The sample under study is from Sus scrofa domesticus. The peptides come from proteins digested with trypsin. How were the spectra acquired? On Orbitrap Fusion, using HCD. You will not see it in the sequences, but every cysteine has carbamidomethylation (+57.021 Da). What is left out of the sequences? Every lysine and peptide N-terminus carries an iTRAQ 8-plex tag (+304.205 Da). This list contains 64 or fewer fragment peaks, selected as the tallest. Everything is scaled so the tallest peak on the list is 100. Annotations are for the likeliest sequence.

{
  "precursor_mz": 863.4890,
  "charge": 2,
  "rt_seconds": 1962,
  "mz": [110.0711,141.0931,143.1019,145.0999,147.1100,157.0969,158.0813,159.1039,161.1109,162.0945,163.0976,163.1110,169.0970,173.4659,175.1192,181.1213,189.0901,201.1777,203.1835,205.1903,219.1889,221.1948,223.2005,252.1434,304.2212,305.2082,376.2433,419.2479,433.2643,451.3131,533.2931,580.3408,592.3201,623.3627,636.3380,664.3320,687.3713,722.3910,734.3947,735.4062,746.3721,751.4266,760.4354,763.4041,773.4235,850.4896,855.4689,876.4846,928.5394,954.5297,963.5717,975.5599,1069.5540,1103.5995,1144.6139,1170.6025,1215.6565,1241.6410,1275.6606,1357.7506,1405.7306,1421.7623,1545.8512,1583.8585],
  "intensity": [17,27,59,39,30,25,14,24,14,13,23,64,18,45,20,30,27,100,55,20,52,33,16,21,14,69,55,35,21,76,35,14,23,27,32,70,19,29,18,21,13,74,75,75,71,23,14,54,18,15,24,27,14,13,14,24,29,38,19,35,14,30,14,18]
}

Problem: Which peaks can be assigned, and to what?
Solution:
m/z 305.2082: tag ion
m/z 419.2479: b(1)+
m/z 451.3131: y(1)+
m/z 533.2931: b(2)+
m/z 623.3627: y(3)+
m/z 636.3380: a(3)+
m/z 664.3320: b(3)+
m/z 734.3947: y(4)-NH3+
m/z 735.4062: a(4)+
m/z 746.3721: b(4)-NH3+
m/z 751.4266: y(4)+
m/z 763.4041: b(4)+
m/z 850.4896: y(5)+
m/z 876.4846: b(5)+
m/z 963.5717: y(6)+
m/z 975.5599: b(6)+
m/z 1103.5995: b(7)+
m/z 1275.6606: b(9)+

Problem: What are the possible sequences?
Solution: NNMVIVQGDK - 99%